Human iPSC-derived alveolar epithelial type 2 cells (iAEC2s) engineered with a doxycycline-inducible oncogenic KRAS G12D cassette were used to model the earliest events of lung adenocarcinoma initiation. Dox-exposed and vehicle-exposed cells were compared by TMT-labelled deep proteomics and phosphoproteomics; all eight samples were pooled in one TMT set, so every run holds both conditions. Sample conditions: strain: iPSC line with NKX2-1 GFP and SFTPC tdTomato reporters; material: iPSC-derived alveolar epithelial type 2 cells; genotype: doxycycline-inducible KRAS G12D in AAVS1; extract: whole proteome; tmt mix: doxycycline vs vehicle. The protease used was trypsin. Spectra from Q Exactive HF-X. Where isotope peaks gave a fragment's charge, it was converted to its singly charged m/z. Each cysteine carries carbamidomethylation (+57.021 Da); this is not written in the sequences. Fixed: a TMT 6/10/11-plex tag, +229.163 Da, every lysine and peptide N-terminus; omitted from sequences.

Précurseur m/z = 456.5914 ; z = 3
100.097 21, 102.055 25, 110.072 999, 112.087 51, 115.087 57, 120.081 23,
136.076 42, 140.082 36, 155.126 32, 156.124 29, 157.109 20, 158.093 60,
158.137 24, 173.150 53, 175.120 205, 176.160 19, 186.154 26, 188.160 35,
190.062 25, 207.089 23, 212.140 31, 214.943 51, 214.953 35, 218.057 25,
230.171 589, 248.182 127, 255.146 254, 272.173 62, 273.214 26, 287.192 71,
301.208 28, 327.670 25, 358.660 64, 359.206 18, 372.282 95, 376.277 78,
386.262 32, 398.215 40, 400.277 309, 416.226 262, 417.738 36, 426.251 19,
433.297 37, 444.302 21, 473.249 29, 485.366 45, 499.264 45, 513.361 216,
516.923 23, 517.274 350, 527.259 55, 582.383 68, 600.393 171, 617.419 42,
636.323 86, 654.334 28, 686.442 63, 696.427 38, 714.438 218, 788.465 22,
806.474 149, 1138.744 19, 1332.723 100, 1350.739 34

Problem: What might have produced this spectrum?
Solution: GLLSNHTGSPR
Conf.: high, 99%
Other contenders: n/a

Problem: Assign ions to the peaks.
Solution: 110.072: imm. H; 112.087: imm. R-17; 157.109: y1-18; 158.093: y1-17; 175.120: y1; 230.171: whole tag; 255.146: y2-17; 272.173: y2; 287.192: b1; 327.670: y6^2; 359.206: y3; 372.282: a2; 398.215: y4-18; 400.277: b2; 416.226: y4; 417.738: b6-17^2; 426.251: b6^2; 485.366: a3; 499.264: y5-18; 513.361: b3; 517.274: y5; 582.383: b4-18; 600.393: b4; 636.323: y6-18; 654.334: y6; 686.442: a5; 696.427: b5-18; 714.438: b5

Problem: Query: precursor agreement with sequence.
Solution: The m/z calculates to 456.5913, so the error is +0.3 ppm.

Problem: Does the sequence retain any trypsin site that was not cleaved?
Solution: No missed cleavages.

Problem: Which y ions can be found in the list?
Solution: y1, y2, y3, y4, y5 and y6.

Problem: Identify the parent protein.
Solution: Chromatin assembly factor 1 subunit A (CHAF1A, Q13111), residues 764 to 774.